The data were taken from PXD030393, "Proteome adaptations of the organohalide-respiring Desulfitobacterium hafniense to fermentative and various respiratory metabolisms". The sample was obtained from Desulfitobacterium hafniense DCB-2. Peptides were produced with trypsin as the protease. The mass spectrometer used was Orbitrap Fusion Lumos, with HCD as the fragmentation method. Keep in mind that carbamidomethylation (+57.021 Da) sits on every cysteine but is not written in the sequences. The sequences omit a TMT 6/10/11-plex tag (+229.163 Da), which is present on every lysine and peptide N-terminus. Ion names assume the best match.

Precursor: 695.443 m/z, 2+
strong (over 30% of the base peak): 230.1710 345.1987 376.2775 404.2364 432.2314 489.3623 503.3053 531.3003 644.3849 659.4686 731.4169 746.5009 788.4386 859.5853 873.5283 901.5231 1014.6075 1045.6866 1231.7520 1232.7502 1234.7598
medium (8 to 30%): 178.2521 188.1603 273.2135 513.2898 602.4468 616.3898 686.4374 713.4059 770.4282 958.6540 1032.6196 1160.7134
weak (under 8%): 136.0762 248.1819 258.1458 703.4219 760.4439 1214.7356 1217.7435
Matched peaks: {"y1 +K": 376.2775, "y2 +I": 489.3623, "y3 +I": 602.4468, "y4 +G": 659.4686, "y5 +S": 746.5009, "y6 +L": 859.5853, "y7 +V": 958.6540, "y8 +S": 1045.6866, "b1 +D": 345.1987, "b2 +S": 432.2314, "b3 +V": 531.3003, "b4 +L": 644.3849, "b5 +S": 731.4169, "b6 +G": 788.4386, "b7 +I": 901.5231, "b8 +I": 1014.6075, "b3-18": 513.2898, "b5-18": 713.4059, "b6-18": 770.4282, "a2": 404.2364, "a3": 503.3053, "a4": 616.3898, "a5": 703.4219, "a6": 760.4439, "a7": 873.5283, "precursor-18(2+)": 686.4374, "int. LSG": 258.1458, "tag ion": 230.1710}
Top hit: DSVLSGIIK
Reliability: secure, 99%
Protein match: Copper-exporting P-type ATPase (Dhaf_3727, B8FRI3)
Protein's organism: Desulfitobacterium hafniense
Neutral mass: 1388.871 Da